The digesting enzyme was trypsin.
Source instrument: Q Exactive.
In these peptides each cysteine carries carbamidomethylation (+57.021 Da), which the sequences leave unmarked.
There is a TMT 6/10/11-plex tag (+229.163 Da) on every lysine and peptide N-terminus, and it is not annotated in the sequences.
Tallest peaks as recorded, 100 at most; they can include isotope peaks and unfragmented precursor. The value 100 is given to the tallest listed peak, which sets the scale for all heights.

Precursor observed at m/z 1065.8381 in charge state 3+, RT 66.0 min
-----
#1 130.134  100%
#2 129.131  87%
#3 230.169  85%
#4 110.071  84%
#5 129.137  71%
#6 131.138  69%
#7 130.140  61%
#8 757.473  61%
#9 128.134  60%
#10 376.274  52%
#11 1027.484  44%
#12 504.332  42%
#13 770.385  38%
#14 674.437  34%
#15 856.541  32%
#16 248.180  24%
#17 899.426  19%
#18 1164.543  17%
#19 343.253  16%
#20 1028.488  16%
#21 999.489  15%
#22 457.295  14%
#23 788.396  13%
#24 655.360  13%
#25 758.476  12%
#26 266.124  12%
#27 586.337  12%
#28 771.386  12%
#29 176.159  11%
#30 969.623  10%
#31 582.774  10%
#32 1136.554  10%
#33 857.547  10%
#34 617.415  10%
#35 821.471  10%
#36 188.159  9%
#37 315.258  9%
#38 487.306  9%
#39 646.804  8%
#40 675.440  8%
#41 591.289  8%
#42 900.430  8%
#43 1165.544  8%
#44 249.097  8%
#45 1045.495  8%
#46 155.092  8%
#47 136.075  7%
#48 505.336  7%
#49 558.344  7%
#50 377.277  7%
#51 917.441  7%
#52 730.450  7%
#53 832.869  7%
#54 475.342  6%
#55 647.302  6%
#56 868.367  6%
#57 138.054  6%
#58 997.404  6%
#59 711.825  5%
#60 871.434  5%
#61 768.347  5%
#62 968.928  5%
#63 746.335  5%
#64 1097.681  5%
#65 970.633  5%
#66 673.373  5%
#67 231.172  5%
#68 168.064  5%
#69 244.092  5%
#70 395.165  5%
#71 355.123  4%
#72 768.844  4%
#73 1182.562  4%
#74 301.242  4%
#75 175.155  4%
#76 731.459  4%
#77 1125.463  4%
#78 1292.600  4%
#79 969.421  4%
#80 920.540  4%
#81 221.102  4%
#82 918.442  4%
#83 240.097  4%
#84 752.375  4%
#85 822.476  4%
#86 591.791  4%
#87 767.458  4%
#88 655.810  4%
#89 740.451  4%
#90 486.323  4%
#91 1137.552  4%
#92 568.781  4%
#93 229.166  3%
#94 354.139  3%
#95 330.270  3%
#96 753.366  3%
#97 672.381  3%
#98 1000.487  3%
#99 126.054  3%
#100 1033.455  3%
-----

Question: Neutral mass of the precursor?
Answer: 3194.492 Da. Working: subtract the proton mass 1.00728 from the m/z, then multiply by 3.

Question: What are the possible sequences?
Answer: LNES(+79.97)DEQHQENEGTNQLVM(+15.99)GIQK
Reliability: very high
Also possible: -

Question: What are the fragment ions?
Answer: imm. H at 110.07, tag reporter at 128.13, tag reporter at 129.13, tag reporter at 129.14, tag reporter at 130.13, tag reporter at 130.14, tag reporter at 131.14, cleaved tag at 230.17, cleaved tag 13C at 231.17, int. NE at 244.09, int. QH at 266.12, a1 at 315.26, b1 at 343.25, y1 at 376.27, y1 13C at 377.28, int. EQH at 395.17, b2 at 457.30, y2-H2O at 486.32, y2-NH3 at 487.31, y2 at 504.33, y2 13C at 505.34, a3 at 558.34, b8-H3PO4^2 at 582.77, b3 at 586.34, y3 at 617.42, b9-H3PO4^2 at 646.80, b9-H3PO4^2 13C at 647.30, b4-H3PO4 at 655.36, y4 at 674.44, y4 13C at 675.44, y5-CH4SO at 757.47, y5-CH4SO 13C at 758.48, b11-H3PO4^2 at 768.35, b11-H3PO4^2 13C at 768.84, b5-H3PO4 at 770.39, b5-H3PO4 13C at 771.39, y5 at 821.47, y5 13C at 822.48, b12-H3PO4^2 at 832.87, y6-CH4SO at 856.54, y6-CH4SO 13C at 857.55, b5 at 868.37, b6-H3PO4 at 899.43, b6-H3PO4 13C at 900.43, y6 at 920.54, b15-H3PO4^2 at 968.93, b15-H3PO4^2 13C at 969.42, y7-CH4SO at 969.62, y7-CH4SO 13C at 970.63, b6 at 997.40, b7-H3PO4 at 1027.48, b7-H3PO4 13C at 1028.49, y8-CH4SO at 1097.68, b7 at 1125.46, b8-H3PO4 at 1164.54, b8-H3PO4 13C at 1165.54, b9-H3PO4 at 1292.60